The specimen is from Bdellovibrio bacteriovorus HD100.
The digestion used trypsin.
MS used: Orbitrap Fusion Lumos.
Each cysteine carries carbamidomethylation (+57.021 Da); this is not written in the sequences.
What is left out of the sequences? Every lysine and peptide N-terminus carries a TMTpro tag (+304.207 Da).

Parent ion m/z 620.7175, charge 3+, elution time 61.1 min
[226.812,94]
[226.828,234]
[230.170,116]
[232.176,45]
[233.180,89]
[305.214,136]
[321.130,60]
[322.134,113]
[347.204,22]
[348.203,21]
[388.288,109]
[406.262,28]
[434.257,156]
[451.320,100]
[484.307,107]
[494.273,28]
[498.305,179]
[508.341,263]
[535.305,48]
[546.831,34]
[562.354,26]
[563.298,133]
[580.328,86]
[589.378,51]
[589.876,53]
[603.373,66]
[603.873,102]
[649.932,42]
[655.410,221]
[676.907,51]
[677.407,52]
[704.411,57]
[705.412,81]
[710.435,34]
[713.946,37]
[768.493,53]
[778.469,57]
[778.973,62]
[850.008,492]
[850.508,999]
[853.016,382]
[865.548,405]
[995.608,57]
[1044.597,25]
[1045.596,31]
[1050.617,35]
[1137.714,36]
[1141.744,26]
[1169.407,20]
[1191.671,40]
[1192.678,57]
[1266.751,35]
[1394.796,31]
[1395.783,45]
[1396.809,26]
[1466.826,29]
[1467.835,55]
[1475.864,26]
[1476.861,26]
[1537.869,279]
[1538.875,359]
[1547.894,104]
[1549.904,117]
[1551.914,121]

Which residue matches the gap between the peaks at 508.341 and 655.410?
The observed gap, 147.069, agrees with the residue mass of phenylalanine (F), 147.068.

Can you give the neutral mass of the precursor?
It comes to 1859.131 Da, via (m/z − 1.00728) × 3.

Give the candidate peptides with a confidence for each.
EEKPLFGK
Assignment confidence: 99%
Lower-ranked matches: nothing close

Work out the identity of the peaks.
tag ion at 305.214 | a1 at 406.262 | b1 at 434.257 | y1 at 451.320 | b3 2+ at 498.305 | y2 at 508.341 | a2 at 535.305 | b4 2+ at 546.831 | b2 at 563.298 | b5 2+ at 603.373 | y3 at 655.410 | b6 2+ at 676.907 | b6 2+ isotope at 677.407 | b7 2+ at 705.412 | y7 2+ at 713.946 | y4 at 768.493 | y5 at 865.548 | b3 at 995.608

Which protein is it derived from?
Phenylalanine--tRNA ligase alpha subunit (pheS, Q6MMJ2), residues 53 to 60.

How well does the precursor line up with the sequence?
theoretical_mz=620.7185; error=-1.7 ppm.